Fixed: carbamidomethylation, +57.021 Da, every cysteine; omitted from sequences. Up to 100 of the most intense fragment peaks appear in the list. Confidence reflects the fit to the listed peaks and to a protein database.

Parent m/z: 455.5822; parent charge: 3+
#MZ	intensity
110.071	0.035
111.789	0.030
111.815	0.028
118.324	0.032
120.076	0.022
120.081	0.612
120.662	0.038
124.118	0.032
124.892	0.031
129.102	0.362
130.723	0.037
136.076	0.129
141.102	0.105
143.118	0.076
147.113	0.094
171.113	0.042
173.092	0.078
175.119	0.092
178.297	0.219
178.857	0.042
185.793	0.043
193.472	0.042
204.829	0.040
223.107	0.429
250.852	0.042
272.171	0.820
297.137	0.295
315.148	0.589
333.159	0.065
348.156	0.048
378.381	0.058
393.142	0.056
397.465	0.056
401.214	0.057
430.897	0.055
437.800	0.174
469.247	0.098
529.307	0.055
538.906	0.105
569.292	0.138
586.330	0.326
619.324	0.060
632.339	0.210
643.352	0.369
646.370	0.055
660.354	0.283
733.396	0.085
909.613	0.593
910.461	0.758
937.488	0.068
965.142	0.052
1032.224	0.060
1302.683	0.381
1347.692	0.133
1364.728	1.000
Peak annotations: none
Possible peptides: unknown

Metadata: Proteins were cut into peptides with trypsin. Recorded on Orbitrap Fusion Lumos. Peaks come from MaxQuant's processed lists, in which most multiply charged fragments are given as 1+.